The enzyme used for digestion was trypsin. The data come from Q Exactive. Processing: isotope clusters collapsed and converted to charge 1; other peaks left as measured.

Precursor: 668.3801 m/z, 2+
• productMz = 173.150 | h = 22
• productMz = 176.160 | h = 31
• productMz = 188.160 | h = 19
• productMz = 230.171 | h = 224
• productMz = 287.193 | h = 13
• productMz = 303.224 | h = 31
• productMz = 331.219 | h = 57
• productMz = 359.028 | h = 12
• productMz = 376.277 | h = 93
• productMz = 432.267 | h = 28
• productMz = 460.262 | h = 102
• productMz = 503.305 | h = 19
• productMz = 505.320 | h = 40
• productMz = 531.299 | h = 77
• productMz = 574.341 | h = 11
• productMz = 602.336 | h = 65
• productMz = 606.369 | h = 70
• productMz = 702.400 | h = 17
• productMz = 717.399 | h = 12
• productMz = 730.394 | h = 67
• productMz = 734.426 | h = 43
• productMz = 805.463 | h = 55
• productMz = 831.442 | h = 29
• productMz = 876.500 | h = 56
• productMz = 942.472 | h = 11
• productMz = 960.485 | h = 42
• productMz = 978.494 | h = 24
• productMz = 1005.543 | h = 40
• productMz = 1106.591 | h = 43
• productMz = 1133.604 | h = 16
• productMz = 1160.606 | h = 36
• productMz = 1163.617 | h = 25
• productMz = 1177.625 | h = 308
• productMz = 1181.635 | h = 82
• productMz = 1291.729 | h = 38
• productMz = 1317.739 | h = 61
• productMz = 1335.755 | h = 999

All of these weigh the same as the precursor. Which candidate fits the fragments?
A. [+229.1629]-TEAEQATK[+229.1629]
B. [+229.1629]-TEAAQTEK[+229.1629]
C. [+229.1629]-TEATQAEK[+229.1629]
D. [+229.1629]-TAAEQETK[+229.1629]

The answer is B.

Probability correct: 0.99
Interpreted peaks:
- tag ion, 230.17
- a1, 303.22
- b1, 331.22
- y1, 376.28
- a2, 432.27
- b2, 460.26
- a3, 503.31
- y2, 505.32
- b3, 531.30
- a4, 574.34
- b4, 602.34
- y3, 606.37
- a5, 702.40
- y4-NH3, 717.40
- b5, 730.39
- y4, 734.43
- y5, 805.46
- b6, 831.44
- y6, 876.50
- b7-H2O, 942.47
- b7, 960.49
- y7, 1005.54
- p, 1335.76